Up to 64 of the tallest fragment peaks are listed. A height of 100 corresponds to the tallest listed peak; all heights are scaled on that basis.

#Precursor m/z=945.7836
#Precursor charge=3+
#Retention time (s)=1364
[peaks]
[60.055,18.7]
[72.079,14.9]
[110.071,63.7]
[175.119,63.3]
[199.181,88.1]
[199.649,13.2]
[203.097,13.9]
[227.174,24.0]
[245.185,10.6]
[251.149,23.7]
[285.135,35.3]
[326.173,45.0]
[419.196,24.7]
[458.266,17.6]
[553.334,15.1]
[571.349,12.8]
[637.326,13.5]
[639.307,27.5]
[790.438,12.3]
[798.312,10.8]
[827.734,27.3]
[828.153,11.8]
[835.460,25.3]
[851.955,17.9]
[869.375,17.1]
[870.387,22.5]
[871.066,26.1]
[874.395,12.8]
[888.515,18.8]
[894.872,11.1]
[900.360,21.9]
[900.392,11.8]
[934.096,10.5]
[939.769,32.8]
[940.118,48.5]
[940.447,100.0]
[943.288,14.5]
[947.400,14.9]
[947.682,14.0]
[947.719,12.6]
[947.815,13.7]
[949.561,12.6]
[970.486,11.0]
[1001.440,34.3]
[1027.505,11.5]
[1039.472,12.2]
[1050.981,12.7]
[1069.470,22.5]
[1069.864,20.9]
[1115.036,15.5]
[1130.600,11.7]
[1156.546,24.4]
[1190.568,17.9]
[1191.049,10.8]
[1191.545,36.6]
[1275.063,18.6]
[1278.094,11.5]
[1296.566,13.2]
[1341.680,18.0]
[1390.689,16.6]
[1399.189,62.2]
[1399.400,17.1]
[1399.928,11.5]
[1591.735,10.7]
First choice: IIETLQHIVLNNQQDFHDDVSYR with a calcium ion in place of two protons (+37.947 Da) (unlocalised) [35%]
Precursor neutral mass: 2834.329 Da
Ion assignments:
72.079: immonium V
110.071: immonium H
175.119: y(1)
199.181: a(2)
227.174: b(2)
639.307: y(5)
835.460: b(7)
894.872: y(14)(2+)
939.769: precursor-H2O(3+)
940.118: precursor-NH3(3+)
940.447: precursor-NH3(3+) iso1
1069.470: y(17)(2+)
1156.546: b(19)(2+)
1296.566: y(21)-NH3(2+)

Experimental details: Digested with trypsin. Spectra were acquired by CID fragmentation.